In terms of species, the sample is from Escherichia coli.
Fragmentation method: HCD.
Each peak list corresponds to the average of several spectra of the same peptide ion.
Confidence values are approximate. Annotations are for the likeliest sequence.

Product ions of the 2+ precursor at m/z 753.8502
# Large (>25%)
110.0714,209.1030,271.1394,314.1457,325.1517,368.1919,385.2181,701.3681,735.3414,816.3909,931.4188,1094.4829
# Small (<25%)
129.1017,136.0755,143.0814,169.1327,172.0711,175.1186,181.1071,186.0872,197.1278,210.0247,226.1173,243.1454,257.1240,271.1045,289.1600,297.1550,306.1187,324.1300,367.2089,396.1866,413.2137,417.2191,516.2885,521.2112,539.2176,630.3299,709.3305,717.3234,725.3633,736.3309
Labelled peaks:
175.1186 y1 +R
289.1600 y2 +N
417.2191 y3 +Q
516.2885 y4 +V
630.3299 y5 +N
701.3681 y6 +A
816.3909 y7 +D
931.4188 y8 +D
1094.4829 y9 +F[+15.9949]
143.0814 b2 +AA
257.1240 b3 +N
314.1457 b4 +G
413.2137 b5 +V
709.3305 y13-H2O^2+
396.1866 b5-NH3
385.2181 a5
172.0711 NG internal
186.0872 AN internal
271.1394 NGV internal
First choice: AANGVF[+15.9949]DDANVQNR
Confidence in the match: 99%
Formula: C61H95N21O24; Share of listed intensity explained: 52%; Backbone bonds with an ion: 12 of 13; Protein match: Metal-binding protein ZinT (zinT, P76344); Position in protein: 40-53; Organism: Escherichia coli; Order not shown by the fragments: none